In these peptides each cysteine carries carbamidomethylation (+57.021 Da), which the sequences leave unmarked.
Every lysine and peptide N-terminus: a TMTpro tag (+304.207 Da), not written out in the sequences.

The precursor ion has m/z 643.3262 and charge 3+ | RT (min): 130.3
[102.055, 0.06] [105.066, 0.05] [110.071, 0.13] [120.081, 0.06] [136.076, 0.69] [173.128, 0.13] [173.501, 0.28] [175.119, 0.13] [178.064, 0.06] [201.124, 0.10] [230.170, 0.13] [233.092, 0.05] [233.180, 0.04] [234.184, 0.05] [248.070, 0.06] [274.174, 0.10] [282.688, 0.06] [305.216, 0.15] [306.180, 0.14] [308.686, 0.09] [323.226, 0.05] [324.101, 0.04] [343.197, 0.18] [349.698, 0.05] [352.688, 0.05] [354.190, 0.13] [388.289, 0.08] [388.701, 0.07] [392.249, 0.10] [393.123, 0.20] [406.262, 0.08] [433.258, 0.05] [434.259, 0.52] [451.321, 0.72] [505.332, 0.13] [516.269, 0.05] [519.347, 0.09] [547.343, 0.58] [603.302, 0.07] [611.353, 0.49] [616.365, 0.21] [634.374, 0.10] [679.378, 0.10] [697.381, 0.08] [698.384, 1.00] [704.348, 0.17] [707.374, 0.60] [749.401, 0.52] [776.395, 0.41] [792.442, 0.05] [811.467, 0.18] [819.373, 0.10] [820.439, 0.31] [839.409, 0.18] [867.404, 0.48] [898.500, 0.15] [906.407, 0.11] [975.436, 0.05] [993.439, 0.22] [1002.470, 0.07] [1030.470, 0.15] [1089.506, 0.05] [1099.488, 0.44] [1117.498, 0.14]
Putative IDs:
#1 EICCYSISCK [high]
Modified residues: only the fixed ones | Calculated monoisotopic mass: 1926.9499 Da | Explained intensity: 61% | Bonds covered: 9 of 9 | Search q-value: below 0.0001 | Precursor neutral mass: 1926.957 Da | Order not shown by the fragments: none
Assignments:
[102.055, 0.06](imm E) [105.066, 0.05](?) [110.071, 0.13](?) [120.081, 0.06](?) [136.076, 0.69](imm Y) [173.128, 0.13](int(SI-CO)) [173.501, 0.28](?) [175.119, 0.13](?) [178.064, 0.06](?) [201.124, 0.10](int(SI)) [230.170, 0.13](?) [233.092, 0.05](?) [233.180, 0.04](?) [234.184, 0.05](?) [248.070, 0.06](int(SC)) [274.174, 0.10](?) [282.688, 0.06](?) [305.216, 0.15](tag ion) [306.180, 0.14](y(2)++) [308.686, 0.09](?) [323.226, 0.05](?) [324.101, 0.04](int(CY)) [343.197, 0.18](?) [349.698, 0.05](y(3)++) [352.688, 0.05](?) [354.190, 0.13](?) [388.289, 0.08](?) [388.701, 0.07](?) [392.249, 0.10](?) [393.123, 0.20](?) [406.262, 0.08](a(1)) [433.258, 0.05](?) [434.259, 0.52](b(1)) [451.321, 0.72](y(1)) [505.332, 0.13](?) [516.269, 0.05](?) [519.347, 0.09](a(2)) [547.343, 0.58](b(2)) [603.302, 0.07](?) [611.353, 0.49](y(2)) [616.365, 0.21](?) [634.374, 0.10](?) [679.378, 0.10](a(3)) [697.381, 0.08](?) [698.384, 1.00](y(3)) [704.348, 0.17](?) [707.374, 0.60](b(3)) [749.401, 0.52](?) [776.395, 0.41](?) [792.442, 0.05](?) [811.467, 0.18](y(4)) [819.373, 0.10](?) [820.439, 0.31](?) [839.409, 0.18](a(4)) [867.404, 0.48](b(4)) [898.500, 0.15](y(5)) [906.407, 0.11](?) [975.436, 0.05](?) [993.439, 0.22](?) [1002.470, 0.07](a(5)) [1030.470, 0.15](b(5)) [1089.506, 0.05](a(6)) [1099.488, 0.44](b(6)-H2O) [1117.498, 0.14](b(6))
Likely interfering peptide: SLEDALSSDTSGHFR/3 at m/z 642.66, with y(1) 175.12, b(2) 505.33, y(4) 516.27, y(5) 603.30, b(3) 634.37, y(6) 704.35, b(4) 749.40, y(7) 819.37, b(5) 820.44, y(8) 906.41, y(9) 993.44

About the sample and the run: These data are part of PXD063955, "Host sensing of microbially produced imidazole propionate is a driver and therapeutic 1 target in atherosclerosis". Taxon: Mus musculus. The protein sample was treated with trypsin for digestion. Setup: Orbitrap Fusion, HCD.